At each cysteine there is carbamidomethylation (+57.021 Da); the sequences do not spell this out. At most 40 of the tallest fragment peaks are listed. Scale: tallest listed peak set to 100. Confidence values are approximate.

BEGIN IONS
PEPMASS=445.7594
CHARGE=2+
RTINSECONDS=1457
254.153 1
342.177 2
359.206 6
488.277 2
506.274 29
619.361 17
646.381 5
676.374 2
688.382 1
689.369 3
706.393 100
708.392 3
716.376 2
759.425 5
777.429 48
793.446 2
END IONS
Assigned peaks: 706.393 -> y6; 777.429 -> y7; 506.274 -> y4; 619.361 -> y5; 359.206 -> y3; 759.425 -> y7-H2O; 689.369 -> y6-NH3; 342.177 -> y3-NH3; 688.382 -> y6-H2O; 254.153 -> b3-H2O
Match: LASLFSPR (99%)
Error: +2.3 ppm
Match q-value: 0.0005
Residues the ladder does not order: S6-R8

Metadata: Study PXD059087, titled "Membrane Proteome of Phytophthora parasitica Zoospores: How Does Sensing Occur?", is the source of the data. The sample analysed here came from Phytophthora nicotianae. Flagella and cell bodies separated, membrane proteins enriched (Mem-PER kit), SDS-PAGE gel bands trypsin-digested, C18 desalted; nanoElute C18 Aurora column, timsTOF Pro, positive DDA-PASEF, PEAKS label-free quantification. Conditions of this sample: material: zoospore flagella membrane fraction; time: zoospore stage; medium: V8 liquid medium, then 2% water agar for 7 days, zoospores released in water; extract: membrane-enriched (Mem-PER), SDS-PAGE gel band in-gel tryptic digest. Digestion protease: trypsin. MS instrument: timsTOF Pro.